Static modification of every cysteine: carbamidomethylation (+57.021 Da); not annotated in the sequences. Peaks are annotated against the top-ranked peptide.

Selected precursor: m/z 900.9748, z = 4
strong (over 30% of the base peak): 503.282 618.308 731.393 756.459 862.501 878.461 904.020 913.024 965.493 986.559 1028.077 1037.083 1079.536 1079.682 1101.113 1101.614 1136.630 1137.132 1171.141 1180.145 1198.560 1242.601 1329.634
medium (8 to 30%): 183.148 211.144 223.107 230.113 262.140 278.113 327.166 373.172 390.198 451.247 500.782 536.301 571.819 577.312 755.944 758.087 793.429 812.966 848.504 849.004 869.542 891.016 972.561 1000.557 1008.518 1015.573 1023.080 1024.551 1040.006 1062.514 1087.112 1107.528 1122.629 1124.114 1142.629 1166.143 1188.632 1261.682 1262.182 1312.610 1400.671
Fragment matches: 262.140 [y2]; 390.198 [y3]; 503.282 [y4]; 618.308 [y5]; 731.393 [y6]; 878.461 [y7]; 965.493 [y8]; 1079.536 [y9]; 1242.601 [y10]; 1329.634 [y11]; 1400.671 [y12]; 451.247 [b8²⁺]; 1000.557 [b9]; 500.782 [b9²⁺]; 536.301 [b10²⁺]; 1142.629 [b11]; 571.819 [b11²⁺]; 755.944 [b14²⁺]; 812.966 [b15²⁺]; 862.501 [b16²⁺]; 913.024 [b17²⁺]; 986.559 [b18²⁺]; 1037.083 [b19²⁺]; 1101.113 [b20²⁺]; 1136.630 [b21²⁺]; 758.087 [b21³⁺]; 1180.145 [b22²⁺]; 1261.682 [b23²⁺]; 373.172 [y3-NH3]; 1062.514 [y9-NH3]; 1312.610 [y11-NH3]; 904.020 [b17-H2O²⁺]; 1028.077 [b19-H2O²⁺]; 1171.141 [b22-H2O²⁺]; 972.561 [a9]; 230.113 [internal TQ]; 278.113 [internal YN]; 1101.614 [b20²⁺ iso1]; 1137.132 [b21²⁺ iso1]; 1262.182 [b23²⁺ iso1]
Assignment: TAQIRPYAVAAVLRNVTFTQASYNSFIDLQDK [very high, 99%]
Calculated mass: 3599.8736 Da
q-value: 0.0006
Protein match: Phenylalanine--tRNA ligase beta subunit (beta-PheRS, Q9VCA5)
Location: 114-145
Protein's organism: Drosophila melanogaster
Neutral mass: 3599.870 Da
Cleavage: one end was not made by the enzyme
Residues whose order the peaks leave open: T1-A8, V12-R14, D31-K32

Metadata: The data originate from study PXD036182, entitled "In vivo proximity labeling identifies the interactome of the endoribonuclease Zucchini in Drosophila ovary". The material is from Drosophila melanogaster. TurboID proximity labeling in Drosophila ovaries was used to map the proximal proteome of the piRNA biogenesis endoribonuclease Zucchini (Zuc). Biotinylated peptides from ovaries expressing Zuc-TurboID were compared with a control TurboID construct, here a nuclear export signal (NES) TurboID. Ovaries lysed in SDS, acetone precipitated, urea denatured, reduced, alkylated, trypsin digested; biotinylated peptides enriched on streptavidin beads and eluted with acetonitrile/TFA; label-free LC-MS/MS on Orbitrap Eclipse. The sample: material: ovary; genotype: transgenic Zucchini-TurboID; treatment: bait: Zucchini-TurboID; extract: streptavidin-enriched biotinylated peptides. Digestion: trypsin. Instrument used: Orbitrap Eclipse. Fragmentation used: HCD.